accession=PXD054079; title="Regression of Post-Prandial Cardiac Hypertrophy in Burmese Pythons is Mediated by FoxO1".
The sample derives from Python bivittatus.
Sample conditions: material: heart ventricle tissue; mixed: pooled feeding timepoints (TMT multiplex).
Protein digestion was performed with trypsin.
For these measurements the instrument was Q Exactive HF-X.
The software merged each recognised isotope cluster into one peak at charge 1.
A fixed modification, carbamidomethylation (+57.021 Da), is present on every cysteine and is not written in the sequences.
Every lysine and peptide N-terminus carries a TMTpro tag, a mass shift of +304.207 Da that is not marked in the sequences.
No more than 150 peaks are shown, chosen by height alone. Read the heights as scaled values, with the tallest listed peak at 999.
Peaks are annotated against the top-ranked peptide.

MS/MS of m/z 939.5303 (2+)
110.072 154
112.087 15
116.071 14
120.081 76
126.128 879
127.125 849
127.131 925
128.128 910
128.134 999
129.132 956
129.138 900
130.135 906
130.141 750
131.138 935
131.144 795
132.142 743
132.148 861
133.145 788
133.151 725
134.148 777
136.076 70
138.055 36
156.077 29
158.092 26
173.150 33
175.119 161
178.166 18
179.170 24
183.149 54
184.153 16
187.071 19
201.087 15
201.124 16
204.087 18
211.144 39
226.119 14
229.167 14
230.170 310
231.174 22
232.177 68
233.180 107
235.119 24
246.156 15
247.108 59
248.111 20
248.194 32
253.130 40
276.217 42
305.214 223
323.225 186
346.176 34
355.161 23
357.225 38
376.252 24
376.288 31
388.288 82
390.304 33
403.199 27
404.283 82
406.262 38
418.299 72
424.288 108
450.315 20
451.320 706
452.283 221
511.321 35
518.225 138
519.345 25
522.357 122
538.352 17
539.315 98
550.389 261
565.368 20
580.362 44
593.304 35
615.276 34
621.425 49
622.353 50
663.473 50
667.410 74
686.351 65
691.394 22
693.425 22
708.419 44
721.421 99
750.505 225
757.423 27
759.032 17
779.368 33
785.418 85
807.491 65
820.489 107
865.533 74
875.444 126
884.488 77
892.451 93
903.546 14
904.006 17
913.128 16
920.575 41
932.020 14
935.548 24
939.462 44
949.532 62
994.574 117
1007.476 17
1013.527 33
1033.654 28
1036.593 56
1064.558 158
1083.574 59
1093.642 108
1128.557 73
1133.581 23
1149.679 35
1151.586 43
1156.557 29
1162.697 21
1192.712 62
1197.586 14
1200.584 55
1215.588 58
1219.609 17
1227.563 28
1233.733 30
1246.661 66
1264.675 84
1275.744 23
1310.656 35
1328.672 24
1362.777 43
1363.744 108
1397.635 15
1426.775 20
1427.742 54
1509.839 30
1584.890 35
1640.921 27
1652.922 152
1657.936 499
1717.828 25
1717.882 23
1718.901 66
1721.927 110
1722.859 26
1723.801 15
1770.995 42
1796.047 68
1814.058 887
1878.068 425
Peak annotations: y1 +K (451.320), y2 +V (550.389), y3 +I (663.473), y4 +S (750.505), y5 +D (865.533), y6 +E (994.574), y7 +V (1093.642), y8 +V (1192.712), y10 +SM(ox) (1426.775), b1 +F (452.283), b2 +S (539.315), b3 +M(ox) (686.351), b4 +V (785.418), b5 +V (884.488), b6 +E (1013.527), b7 +D (1128.557), b8 +S (1215.588), b9 +I (1328.672), b10 +V (1427.742), y9-CH4SO (1275.744), y10-CH4SO (1362.777), b3-CH4SO (622.353), b4-CH4SO (721.421), b5-CH4SO (820.489), b6-CH4SO (949.532), b7-CH4SO (1064.558), b8-CH4SO (1151.586), b8-H2O (1197.586), b9-CH4SO (1264.675), b9-H2O (1310.656), b10-CH4SO (1363.744), a1 (424.288), a2 (511.321), a4 (757.423), imm F (120.081), cleaved tag (305.214), tag reporter (126.128), tag reporter (127.125), tag reporter (127.131), tag reporter (128.128), tag reporter (128.134), tag reporter (129.132), tag reporter (129.138), tag reporter (130.135), tag reporter (130.141), tag reporter (131.138), tag reporter (131.144), tag reporter (132.142), tag reporter (132.148), tag reporter (133.145), tag reporter (133.151), tag reporter (134.148)
ID: FSM(ox)VVEDSIVK
Confidence: very strong, 99%
Mods: oxidation on M3
Calculated monoisotopic mass: 1877.0465 Da
Error: -0.3 ppm
From protein: Peroxiredoxin-5 (PRDX5, A0A9F2R2Y3)